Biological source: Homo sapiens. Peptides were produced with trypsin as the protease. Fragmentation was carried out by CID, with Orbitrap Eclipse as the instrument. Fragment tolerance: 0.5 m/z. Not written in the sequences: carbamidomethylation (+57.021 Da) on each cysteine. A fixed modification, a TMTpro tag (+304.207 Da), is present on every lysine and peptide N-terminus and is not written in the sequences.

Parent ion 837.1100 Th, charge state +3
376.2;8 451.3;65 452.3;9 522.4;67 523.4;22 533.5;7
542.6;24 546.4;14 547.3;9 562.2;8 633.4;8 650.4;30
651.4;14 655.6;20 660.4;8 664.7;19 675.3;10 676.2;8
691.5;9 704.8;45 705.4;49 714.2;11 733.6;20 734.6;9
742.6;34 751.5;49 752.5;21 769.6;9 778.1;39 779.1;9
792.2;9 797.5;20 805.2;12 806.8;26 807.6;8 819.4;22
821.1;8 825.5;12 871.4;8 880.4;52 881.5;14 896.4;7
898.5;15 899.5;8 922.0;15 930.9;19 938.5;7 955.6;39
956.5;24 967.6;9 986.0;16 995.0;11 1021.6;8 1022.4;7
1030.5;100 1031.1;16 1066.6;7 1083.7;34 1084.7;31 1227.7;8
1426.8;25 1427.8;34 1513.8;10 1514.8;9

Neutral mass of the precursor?
Taking the proton mass 1.00728 off the m/z and then multiplying by 3 gives 2508.308 Da.

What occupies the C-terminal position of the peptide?
Lysine, K.

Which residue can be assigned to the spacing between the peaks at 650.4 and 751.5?
Here the gap is 101.1, a match for threonine (T) with its residue mass of 101.0.

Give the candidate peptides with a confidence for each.
AAVNGYSGSDTVGAGFTQAK
Est. probability: 99%

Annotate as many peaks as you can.
376.2 (b1), 451.3 (y1), 452.3 (y1 M+1), 522.4 (y2), 523.4 (y2 M+1), 533.5 (y8-H2O²⁺), 542.6 (y8²⁺), 546.4 (b3), 633.4 (y3-NH3 or y10-H2O²⁺), 650.4 (y3), 651.4 (y3 M+1), 655.6 (b11-H2O²⁺), 660.4 (b4), 664.7 (b11²⁺), 704.8 (b12-H2O²⁺), 714.2 (b12²⁺), 733.6 (b13-H2O²⁺ or y4-H2O), 742.6 (b13²⁺), 751.5 (y4), 752.5 (y4 M+1), 778.1 (b14²⁺), 797.5 (b15-H2O²⁺), 880.4 (b16²⁺ or b6), 898.5 (y5), 899.5 (y5 M+1), 930.9 (b17²⁺), 938.5 (y6-NH3), 955.6 (y6), 956.5 (y6 M+1), 967.6 (b7), 1030.5 (b19²⁺), 1066.6 (y8-NH3), 1083.7 (y8), 1426.8 (b12)

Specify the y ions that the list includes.
y1, y2, y3, y4, y5, y6 and y8.

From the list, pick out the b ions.
b1, b3, b4, b7, b11, b12, b13, b14, b17 and b19.